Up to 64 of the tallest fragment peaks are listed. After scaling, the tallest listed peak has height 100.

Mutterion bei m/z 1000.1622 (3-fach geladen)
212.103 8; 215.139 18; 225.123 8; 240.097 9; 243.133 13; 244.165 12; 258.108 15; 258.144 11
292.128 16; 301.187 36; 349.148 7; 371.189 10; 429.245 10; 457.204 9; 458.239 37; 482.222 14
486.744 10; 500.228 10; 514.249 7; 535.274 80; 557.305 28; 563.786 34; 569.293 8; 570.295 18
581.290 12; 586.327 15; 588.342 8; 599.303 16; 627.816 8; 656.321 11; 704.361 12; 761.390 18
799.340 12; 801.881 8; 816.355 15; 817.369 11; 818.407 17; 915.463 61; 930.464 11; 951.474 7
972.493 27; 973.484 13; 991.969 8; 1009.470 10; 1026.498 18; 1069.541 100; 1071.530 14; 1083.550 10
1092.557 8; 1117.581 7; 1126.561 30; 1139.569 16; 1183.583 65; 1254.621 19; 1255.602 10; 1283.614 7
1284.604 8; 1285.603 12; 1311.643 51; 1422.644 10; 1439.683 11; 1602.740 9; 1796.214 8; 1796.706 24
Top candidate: ELEQVCNPIISGLYQGAGGPGPGGFGAQGPK (99%)
Theoretical neutral mass: 2997.4655 Da
Matched intensity: 82%
Protein: Heat shock 70 kDa protein 1A (HSPA1A, P0DMV8)
Location: 598-628
Annotation:
212.103,internal NP
215.139,a2+
225.123,b2-H2O+
240.097,internal EQ-H2O
243.133,b2+
244.165,y2+
258.108,internal EQ
258.144,internal ISG
292.128,internal YQ
301.187,y3+
349.148,internal YQG
371.189,internal LEQ
429.245,y4+
458.239,y10++
482.222,b4-H2O+
486.744,y11++
500.228,b4+
535.274,y12++
557.305,y6+
563.786,y13++
581.290,b5-H2O+
599.303,b5+
627.816,y15++
656.321,y16++
704.361,y7+
761.390,y8+
799.340,b7-NH3+
801.881,y18++
816.355,b7+
818.407,y9+
915.463,y10+
930.464,y21++
972.493,y11+
1009.470,b9-NH3+
1026.498,b9+
1069.541,y12+
1083.550,y24-NH3++
1126.561,y13+
1139.569,b10+
1183.583,y14+
1254.621,y15+
1283.614,b12+
1311.643,y16+
1439.683,y17+
1602.740,y18+

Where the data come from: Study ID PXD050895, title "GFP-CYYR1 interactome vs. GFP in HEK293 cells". The specimen is from Homo sapiens. Conditions of this sample: strain: HEK293; material: cell lysate; extract: GFP-Trap affinity pull-down. The peptides come from proteins digested with trypsin. Instrument = Q Exactive HF-X; fragmentation = HCD.